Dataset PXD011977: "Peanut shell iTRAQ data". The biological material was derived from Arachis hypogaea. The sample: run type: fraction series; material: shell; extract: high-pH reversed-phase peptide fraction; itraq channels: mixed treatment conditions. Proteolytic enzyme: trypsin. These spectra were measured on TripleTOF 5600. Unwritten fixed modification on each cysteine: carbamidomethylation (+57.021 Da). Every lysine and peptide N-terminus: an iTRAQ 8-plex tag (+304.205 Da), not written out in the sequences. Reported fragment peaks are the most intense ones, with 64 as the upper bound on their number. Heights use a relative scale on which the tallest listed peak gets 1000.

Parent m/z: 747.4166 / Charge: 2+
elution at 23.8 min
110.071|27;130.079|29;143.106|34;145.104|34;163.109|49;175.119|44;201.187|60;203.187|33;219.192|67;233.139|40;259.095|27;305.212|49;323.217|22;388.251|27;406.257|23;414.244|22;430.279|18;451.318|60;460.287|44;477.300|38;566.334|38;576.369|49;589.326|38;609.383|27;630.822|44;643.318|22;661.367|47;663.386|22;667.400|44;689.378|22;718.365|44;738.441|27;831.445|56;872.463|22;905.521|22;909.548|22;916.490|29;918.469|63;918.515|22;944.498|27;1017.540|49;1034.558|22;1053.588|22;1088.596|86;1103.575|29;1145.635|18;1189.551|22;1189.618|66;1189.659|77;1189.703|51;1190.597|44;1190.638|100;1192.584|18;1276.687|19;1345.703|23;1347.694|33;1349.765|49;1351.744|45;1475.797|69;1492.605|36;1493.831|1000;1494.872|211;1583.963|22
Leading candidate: TAVSLEESVVR (confidence 0.99)
Modified residues: only the fixed ones
Monoisotopic mass: 1492.8404 Da
Bond coverage: 8 of 10
Protein: Uncharacterized protein (Ahy_A01g004804, A0A445EXA4)
Residues: 763-773
Residues the ladder does not order: S8-V10
Marked peaks: 1493.831: p; 1088.596: y10; 918.469: y8; 831.445: y7; 305.212: cleaved tag; 576.369: b3; 1017.540: y9; 718.365: y6; 175.119: y1; 460.287: y4; 589.326: y5; 477.300: b2; 1103.575: b8-H2O; 406.257: b1; 663.386: b4; 905.521: b6; 1034.558: b7